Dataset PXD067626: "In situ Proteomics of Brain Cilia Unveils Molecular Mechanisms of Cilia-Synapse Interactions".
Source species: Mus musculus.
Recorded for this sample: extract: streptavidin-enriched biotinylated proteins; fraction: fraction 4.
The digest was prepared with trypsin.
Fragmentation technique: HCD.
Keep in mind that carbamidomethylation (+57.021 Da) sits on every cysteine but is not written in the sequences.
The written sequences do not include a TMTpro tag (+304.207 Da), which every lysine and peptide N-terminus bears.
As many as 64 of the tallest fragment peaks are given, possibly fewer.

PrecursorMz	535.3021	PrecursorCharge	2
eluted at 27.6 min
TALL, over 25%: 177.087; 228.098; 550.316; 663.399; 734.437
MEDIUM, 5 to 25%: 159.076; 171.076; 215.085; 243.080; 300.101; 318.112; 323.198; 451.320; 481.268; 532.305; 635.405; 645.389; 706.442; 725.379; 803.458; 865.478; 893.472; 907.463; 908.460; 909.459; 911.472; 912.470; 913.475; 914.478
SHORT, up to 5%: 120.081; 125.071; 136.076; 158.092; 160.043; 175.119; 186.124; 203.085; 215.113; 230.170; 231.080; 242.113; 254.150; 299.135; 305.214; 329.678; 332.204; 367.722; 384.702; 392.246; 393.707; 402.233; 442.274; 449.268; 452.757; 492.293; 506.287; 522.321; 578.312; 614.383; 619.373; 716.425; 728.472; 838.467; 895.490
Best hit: SADFLGR - 90%
PTMs: only the fixed ones
Calculated mass: 1068.5888 Da
Cleavages seen: 5 of 6
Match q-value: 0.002
From protein: Multiple C2 and transmembrane domain-containing protein 1 (Mctp1, E9PV86)
Taxon: Mus musculus
Observed mass: 1068.590 Da
Peak assignments: 175.119 y1; 492.293 y4; 392.246 b1; 578.312 b3; 725.379 b4; 838.467 b5; 895.490 b6; 158.092 y1-17; 215.113 y2-17; 550.316 a3; 120.081 Imm-F; 305.214 whole tag